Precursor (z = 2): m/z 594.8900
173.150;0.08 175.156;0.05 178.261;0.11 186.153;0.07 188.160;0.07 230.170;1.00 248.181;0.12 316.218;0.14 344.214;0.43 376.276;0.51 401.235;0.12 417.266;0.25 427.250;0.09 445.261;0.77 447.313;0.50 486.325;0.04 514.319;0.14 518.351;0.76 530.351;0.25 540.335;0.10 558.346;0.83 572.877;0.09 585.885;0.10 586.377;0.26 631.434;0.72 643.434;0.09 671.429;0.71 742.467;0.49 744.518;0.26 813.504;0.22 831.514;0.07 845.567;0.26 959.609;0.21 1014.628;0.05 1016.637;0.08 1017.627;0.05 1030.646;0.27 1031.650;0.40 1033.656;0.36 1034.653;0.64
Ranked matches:
1. (tmt)-NTIIAAK(tmt), probability 98%
PTMs: a TMT 6/10/11-plex tag on the N-terminus and a TMT 6/10/11-plex tag on K7
Cleavages seen: 6 of 6
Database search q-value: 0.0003
Measured neutral mass: 1187.765 Da
Order not fixed by the main ion series: none
Fragment matches: 376.276 [y1] | 447.313 [y2] | 518.351 [y3] | 631.434 [y4] | 316.218 [y4++] | 744.518 [y5] | 845.567 [y6] | 344.214 [b1] | 445.261 [b2] | 558.346 [b3] | 671.429 [b4] | 742.467 [b5] | 813.504 [b6] | 427.250 [b2-H2O] | 540.335 [b3-H2O] | 417.266 [a2] | 530.351 [a3] | 643.434 [a4] | 585.885 [prec-H2O++] | 586.377 [prec-NH3++] | 230.170 [whole tag]

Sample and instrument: The biological source of the sample is Cricetulus griseus. Conditions of this sample: tmt channels: CHO-K1-IgG cells, CHL-YN-IgG cells, lung tissue (triplicates); fraction: 12. Digestion was done with trypsin. Spectra were recorded on Orbitrap Fusion Lumos using HCD fragmentation.